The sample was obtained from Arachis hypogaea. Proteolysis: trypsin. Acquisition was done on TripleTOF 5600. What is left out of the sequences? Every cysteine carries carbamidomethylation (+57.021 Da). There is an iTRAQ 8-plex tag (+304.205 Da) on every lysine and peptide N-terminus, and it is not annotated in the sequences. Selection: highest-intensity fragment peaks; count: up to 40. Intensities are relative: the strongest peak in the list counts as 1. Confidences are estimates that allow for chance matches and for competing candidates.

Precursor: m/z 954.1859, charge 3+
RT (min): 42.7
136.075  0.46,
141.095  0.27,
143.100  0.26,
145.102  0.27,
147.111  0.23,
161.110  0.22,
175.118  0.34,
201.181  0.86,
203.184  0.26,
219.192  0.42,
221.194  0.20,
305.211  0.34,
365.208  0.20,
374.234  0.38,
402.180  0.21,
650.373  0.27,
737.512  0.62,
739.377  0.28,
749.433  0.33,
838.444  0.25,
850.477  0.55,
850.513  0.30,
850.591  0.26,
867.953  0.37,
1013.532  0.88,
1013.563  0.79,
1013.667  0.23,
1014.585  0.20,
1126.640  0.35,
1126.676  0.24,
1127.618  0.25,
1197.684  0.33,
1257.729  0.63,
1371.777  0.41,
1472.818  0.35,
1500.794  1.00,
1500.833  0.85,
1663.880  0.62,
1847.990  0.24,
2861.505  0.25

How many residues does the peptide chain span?
Its length is 18 residues.

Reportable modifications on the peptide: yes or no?
None.

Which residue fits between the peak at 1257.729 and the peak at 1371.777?
Subtraction gives 114.048, which matches the residue mass of asparagine (N) (114.043).

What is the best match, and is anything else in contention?
KLYEDNEYALYTVTLFNR (high, 99%)

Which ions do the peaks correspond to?
136.075 is imm(Y); 175.118 is y(1); 305.211 is tag ion; 650.373 is y(5); 737.512 is b(1); 749.433 is y(6); 850.477 is y(7); 850.591 is b(2); 867.953 is b(9)(2+); 1013.532 is y(8); 1013.667 is b(3); 1126.640 is y(9); 1197.684 is y(10); 1257.729 is b(5); 1371.777 is b(6); 1472.818 is a(7); 1500.833 is b(7); 1663.880 is b(8); 1847.990 is b(10)